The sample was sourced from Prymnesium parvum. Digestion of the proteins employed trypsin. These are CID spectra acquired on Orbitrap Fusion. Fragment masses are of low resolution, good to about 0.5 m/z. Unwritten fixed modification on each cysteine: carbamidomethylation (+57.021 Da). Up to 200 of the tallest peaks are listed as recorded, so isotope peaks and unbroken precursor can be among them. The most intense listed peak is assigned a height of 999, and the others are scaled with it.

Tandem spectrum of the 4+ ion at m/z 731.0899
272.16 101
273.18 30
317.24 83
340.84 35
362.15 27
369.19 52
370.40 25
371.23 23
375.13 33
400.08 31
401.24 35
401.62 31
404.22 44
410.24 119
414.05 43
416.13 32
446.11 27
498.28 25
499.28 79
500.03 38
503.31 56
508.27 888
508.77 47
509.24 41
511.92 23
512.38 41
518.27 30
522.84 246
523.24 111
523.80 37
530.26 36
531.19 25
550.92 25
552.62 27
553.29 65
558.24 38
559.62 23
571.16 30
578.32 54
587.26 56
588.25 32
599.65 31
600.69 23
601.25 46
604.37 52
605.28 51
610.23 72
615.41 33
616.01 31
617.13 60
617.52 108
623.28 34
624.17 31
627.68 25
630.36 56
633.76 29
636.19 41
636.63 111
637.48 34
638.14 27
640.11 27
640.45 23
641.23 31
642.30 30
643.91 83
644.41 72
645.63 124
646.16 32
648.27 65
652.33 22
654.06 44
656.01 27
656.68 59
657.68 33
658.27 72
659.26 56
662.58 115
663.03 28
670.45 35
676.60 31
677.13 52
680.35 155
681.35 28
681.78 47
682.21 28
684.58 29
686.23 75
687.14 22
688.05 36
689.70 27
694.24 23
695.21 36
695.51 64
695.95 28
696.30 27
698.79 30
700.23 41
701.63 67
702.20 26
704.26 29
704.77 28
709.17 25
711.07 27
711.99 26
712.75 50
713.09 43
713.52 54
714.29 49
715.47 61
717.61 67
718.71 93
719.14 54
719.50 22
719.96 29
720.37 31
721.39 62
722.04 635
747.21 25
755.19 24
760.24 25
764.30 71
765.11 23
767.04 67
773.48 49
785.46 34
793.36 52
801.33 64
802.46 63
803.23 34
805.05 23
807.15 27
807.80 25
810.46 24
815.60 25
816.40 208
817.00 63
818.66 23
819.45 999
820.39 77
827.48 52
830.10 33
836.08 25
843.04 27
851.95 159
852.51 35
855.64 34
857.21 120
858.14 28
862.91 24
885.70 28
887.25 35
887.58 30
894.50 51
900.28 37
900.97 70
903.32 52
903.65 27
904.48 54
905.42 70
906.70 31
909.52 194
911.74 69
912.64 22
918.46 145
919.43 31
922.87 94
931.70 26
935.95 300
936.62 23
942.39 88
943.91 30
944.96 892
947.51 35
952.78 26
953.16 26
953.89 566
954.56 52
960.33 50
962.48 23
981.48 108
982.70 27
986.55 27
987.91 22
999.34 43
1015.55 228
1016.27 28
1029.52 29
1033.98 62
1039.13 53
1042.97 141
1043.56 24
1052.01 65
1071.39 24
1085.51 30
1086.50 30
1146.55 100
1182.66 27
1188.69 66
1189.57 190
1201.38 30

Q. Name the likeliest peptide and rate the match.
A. EGGGKDDWDGSDAVRPYTPVSDNSVLGK
Est. probability: 99%

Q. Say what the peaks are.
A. 317.24 y3+, 503.31 y5+, 617.52 y6+, 819.45 y8+, 410.24 y8++, 918.46 y9+, 1015.55 y10+, 508.27 y10++, 816.40 y15++, 851.95 y16++, 909.52 y17++, 981.48 y19++, 1189.57 y22++, 645.63 b13++, 953.89 b18++, 942.39 b9-H2O+, 944.96 b18-H2O++, 1042.97 b20-H2O++, 820.39 y8+ 13C, 919.43 y9+ 13C

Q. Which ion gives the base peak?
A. The ion observed at m/z 819.45 is y8+. It represents the last 8 residues (SDNSVLGK), charge 1+.

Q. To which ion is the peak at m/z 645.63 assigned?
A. For m/z 645.63, the assignment is b13++: the first 13 residues (EGGGKDDWDGSDA), charge 2+.

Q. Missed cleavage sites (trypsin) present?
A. Missed cleavages: 1; C-terminal to K5.

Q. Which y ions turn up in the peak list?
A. y3, y5, y6, y8, y9, y10, y15, y16, y17, y19 and y22.